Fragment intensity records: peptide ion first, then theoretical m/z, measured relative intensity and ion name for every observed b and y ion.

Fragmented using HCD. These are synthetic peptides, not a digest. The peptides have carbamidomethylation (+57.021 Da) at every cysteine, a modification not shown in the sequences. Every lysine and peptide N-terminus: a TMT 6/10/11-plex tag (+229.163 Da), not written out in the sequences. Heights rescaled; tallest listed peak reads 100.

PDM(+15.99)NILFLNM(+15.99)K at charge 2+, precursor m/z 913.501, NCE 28
376.276(29) [y1],
442.250(100) [b2],
523.311(10) [y2],
589.285(6) [b3],
637.354(18) [y3],
703.328(11) [b4],
750.438(10) [y4],
816.412(14) [b5],
897.507(17) [y5],
929.496(16) [b6],
1010.591(8) [y6],
1076.565(5) [b7],
1189.649(4) [b8],
1303.692(4) [b9],
1384.753(5) [y9]

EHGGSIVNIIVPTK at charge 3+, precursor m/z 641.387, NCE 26
287.692(15) [y3 2+],
337.226(4) [y4 2+],
349.177(1) [b5 2+],
376.276(5) [y1],
405.719(5) [b6 2+],
455.253(9) [b7 2+],
477.323(3) [y2],
512.275(75) [b8 2+],
568.817(100) [b9 2+],
574.376(91) [y3],
625.359(42) [b10 2+],
673.445(31) [y4],
674.893(11) [b11 2+],
786.529(15) [y5],
810.431(3) [b6],
899.613(1) [y6],
909.499(4) [b7],
1013.656(2) [y7],
1023.542(3) [b8],
1136.626(4) [b9],
1249.710(3) [b10],
1348.779(3) [b11]

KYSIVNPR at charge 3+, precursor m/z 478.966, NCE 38
175.119(36) [y1],
272.172(36) [y2],
294.218(23) [b1 2+],
375.749(14) [b2 2+],
386.215(11) [y3],
419.265(77) [b3 2+],
475.807(100) [b4 2+],
485.283(27) [y4],
525.342(73) [b5 2+],
582.363(73) [b6 2+],
598.367(16) [y5],
685.399(23) [y6],
837.523(5) [b3],
848.462(38) [y7],
950.608(8) [b4]

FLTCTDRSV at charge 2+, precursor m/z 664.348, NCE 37
118.086(6) [y1],
205.118(20) [y2],
361.219(100) [y3],
377.239(67) [b1],
476.246(6) [y4],
490.323(44) [b2],
562.292(49) [b7 2+],
577.294(7) [y5],
591.370(39) [b3],
605.808(13) [b8 2+],
737.325(10) [y6],
751.401(22) [b4],
838.372(25) [y7],
852.449(11) [b5],
951.456(32) [y8],
967.476(47) [b6]

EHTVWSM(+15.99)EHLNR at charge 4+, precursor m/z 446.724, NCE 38
175.119(42) [y1],
248.639(64) [b2 2+],
270.156(42) [y4 2+],
289.162(39) [y2],
299.163(41) [b3 2+],
348.698(2) [b4 2+],
359.213(100) [b1],
402.246(87) [y3],
408.195(5) [y6 2+],
441.737(4) [b5 2+],
451.711(16) [y7 2+],
485.253(5) [b6 2+],
496.272(73) [b2],
539.305(49) [y4],
544.751(8) [y8 2+],
597.319(18) [b3],
668.347(22) [y5],
696.388(8) [b4],
815.383(4) [y6],
902.415(11) [y7]

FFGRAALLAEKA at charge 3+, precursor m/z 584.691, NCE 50
369.218(41) [b4 2+],
377.239(100) [b1],
404.737(15) [b5 2+],
440.256(25) [b6 2+],
447.313(67) [y2],
496.798(16) [b7 2+],
524.307(59) [b2],
553.340(22) [b8 2+],
576.355(49) [y3],
581.328(46) [b3],
647.393(71) [y4],
653.379(12) [b10 2+],
737.430(10) [b4],
760.477(19) [y5],
992.588(10) [b7],
1105.672(8) [b8]